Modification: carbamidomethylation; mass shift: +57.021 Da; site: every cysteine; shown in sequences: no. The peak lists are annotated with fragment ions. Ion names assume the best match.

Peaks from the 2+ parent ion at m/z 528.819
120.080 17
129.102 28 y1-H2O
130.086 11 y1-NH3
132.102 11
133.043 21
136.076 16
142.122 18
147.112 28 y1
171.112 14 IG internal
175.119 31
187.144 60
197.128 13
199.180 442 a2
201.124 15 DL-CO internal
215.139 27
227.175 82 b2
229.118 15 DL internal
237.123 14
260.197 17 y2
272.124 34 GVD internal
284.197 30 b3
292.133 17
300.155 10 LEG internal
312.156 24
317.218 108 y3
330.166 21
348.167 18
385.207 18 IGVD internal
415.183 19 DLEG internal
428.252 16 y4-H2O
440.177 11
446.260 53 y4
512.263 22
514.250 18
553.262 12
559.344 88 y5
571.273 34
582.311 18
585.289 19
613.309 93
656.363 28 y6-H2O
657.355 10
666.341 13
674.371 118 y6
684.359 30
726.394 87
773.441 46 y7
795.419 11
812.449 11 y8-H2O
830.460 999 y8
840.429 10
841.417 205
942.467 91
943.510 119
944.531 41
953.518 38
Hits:
* LIGVDLEGLK: near certain
Modified residues: none
Chemical formula: C48H85N11O15
Calculated mass: 1055.6227 Da
Bonds covered: 8 of 9
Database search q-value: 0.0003
Neutral mass: 1055.623 Da

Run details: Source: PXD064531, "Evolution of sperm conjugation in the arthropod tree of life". The sample: organism: Cuerna striata; material: spermatostyles (pooled from several males); extract: SDS-PAGE gel slice, in-gel tryptic digest; fraction: gel slice 3. Cleaved with trypsin. Mass spectrometer used: Orbitrap Fusion Lumos.